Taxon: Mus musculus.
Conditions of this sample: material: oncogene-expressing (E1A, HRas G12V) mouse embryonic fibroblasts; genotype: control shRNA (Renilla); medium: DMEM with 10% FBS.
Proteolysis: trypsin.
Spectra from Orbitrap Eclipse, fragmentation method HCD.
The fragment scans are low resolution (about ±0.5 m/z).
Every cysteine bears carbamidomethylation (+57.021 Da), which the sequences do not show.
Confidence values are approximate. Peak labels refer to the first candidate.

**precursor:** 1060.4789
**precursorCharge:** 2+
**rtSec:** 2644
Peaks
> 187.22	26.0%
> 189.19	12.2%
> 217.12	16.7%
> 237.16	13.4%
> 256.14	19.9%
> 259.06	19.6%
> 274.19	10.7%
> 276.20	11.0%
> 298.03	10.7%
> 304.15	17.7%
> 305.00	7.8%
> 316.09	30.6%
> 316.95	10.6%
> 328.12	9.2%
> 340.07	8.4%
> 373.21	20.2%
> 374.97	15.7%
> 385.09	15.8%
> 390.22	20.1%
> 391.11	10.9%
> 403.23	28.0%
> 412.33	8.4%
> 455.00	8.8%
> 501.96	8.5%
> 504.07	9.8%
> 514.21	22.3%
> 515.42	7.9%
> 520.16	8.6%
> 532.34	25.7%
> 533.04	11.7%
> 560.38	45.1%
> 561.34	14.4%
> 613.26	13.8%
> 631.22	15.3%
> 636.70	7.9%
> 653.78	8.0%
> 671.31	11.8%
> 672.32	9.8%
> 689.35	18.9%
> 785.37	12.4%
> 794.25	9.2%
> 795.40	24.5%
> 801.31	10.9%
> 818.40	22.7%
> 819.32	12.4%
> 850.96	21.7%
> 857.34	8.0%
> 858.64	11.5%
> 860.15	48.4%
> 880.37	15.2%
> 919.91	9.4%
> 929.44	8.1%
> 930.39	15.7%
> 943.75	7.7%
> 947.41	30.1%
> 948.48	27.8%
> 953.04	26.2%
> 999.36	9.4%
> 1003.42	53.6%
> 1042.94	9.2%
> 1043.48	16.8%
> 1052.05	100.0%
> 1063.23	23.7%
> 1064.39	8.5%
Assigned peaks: a2 at 189.19, b2 at 217.12, b3-H2O at 256.14, b3 at 274.19, y2 at 276.20, y3-NH3 at 373.21, b4-H2O at 385.09, y3 at 390.22, b4 at 403.23, b5-H2O at 514.21, b5 at 532.34, y5 at 560.38, y5+i at 561.34, b6-H2O at 613.26, b6 at 631.22, y6 at 689.35, y7 at 818.40, y7+i at 819.32, b8-H2O at 857.34, y8-H2O at 929.44, y8-NH3 at 930.39, y17-H2O²⁺ at 943.75, y8 at 947.41, y18²⁺ at 1003.42, b10-NH3 or y9-NH3 at 1043.48
Putative peptide: DTGEEVEDGKIEEEGLNEK, probability 99%
Chemical formula: C86H138N22O40 | Theoretical neutral mass: 2118.9441 Da | Precursor error: -0.4 ppm | Share of listed intensity explained: 43% | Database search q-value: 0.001 | Precursor neutral mass: 2118.943 Da | Stretches of unproven order: E7-I11, G15-L16, E18-K19